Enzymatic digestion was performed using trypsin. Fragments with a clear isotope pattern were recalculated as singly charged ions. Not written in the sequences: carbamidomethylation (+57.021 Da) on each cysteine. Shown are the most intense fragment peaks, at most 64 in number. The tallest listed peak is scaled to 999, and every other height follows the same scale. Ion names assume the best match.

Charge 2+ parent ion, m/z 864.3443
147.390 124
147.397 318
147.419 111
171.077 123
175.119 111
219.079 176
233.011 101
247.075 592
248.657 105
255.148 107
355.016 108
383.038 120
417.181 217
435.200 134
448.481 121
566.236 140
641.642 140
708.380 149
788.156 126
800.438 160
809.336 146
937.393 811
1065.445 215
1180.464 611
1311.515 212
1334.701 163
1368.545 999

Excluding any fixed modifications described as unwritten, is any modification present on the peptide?
No, none.

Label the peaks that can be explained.
175.12,y1 +R
435.20,y3 +ME
566.24,y4 +M
809.34,y6 +NE
937.39,y8 +GA
1065.45,y9 +Q
1180.46,y10 +D
1311.52,y11 +M
1368.55,y12 +G
247.08,b2 +DM
417.18,b4 +IG
219.08,a2

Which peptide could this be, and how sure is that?
1) DMIGMDQGANEMMER | high

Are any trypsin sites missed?
Zero missed sites.